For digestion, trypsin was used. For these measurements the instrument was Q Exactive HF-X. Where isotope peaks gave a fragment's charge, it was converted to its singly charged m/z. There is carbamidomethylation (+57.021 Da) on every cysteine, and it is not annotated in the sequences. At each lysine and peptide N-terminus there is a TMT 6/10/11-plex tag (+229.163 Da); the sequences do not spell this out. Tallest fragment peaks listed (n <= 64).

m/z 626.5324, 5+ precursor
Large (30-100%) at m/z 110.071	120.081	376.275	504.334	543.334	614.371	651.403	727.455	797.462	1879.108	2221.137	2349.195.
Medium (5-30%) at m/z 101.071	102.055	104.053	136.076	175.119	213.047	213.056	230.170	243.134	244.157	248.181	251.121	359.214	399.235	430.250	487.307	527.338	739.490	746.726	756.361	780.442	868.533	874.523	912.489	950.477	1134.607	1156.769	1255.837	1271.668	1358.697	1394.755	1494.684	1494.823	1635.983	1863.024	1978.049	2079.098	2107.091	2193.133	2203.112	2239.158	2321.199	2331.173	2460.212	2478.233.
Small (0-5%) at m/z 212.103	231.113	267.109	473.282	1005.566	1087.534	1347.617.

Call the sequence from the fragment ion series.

With m/z 626.5324 and charge 5+, the precursor has a neutral mass of 3127.626 Da.

y series, read from the C-terminus, starting from water plus a proton (19.018):
y1 376.275: +357.257 = K(+229.16)
y2 504.334: +128.059 = Q
y3 651.403: +147.069 = F
y4 780.442: +129.039 = E
Remaining mass between the last y ion and MH+: 2348.19 = a stretch that the mass alone does not identify

For the b series, read from the N-terminus and start from a proton (1.007):
b1 359.214: +358.207 = E with the terminal +229.16
b2 430.250: +71.036 = A
b3 543.334: +113.084 = L/I
b4 614.371: +71.037 = A
b5 727.455: +113.084 = L/I
b6 874.523: +147.068 = F
b7 1005.566: +131.043 = M
b8 1134.607: +129.041 = E
b9 1271.668: +137.061 = H
b10 1358.697: +87.029 = S
b12 1863.024: +504.327 = possibly F + K(+229.16)
b13 1978.049: +115.025 = D
b14 2107.091: +129.042 = E
b15 2221.137: +114.046 = N
b16 2349.195: +128.058 = Q
b17 2478.233: +129.038 = E
The whole peptide (MH+ - H2O) lies 632.39 above the last b ion, matching a stretch that the mass alone does not identify

Sequence with mass gaps: EALALFMEHS<gap 504.327>DENQEFQK. Leu and Ile weigh the same, so both are written L.

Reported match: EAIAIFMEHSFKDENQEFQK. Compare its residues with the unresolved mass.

504.327: FK[TMT6plex], 504.326 by calculation
Peptide mass: 3127.626 Da (calculated).

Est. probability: 0.99
Explained peaks: y1+ at 376.275, y2+ at 504.334, y3+ at 651.403, y4+ at 780.442, b1+ at 359.214, b2+ at 430.250, b3+ at 543.334, b4+ at 614.371, b5+ at 727.455, b6+ at 874.523, b7+ at 1005.566, b8+ at 1134.607, b9+ at 1271.668, b10+ at 1358.697, b12+ at 1863.024, b13+ at 1978.049, b14+ at 2107.091, b15+ at 2221.137, b16+ at 2349.195, b17+ at 2478.233, y2-NH3+ at 487.307, y2-NH3++ at 244.157, b15-H2O+ at 2203.112, b16-H2O+ at 2331.173, b17-H2O+ at 2460.212, a14+ at 2079.098, a15+ at 2193.133, a16+ at 2321.199, internal-EH at 267.109, immonium Q at 101.071, immonium E at 102.055, immonium M at 104.053, immonium H at 110.071, immonium F at 120.081, intact tag at 230.170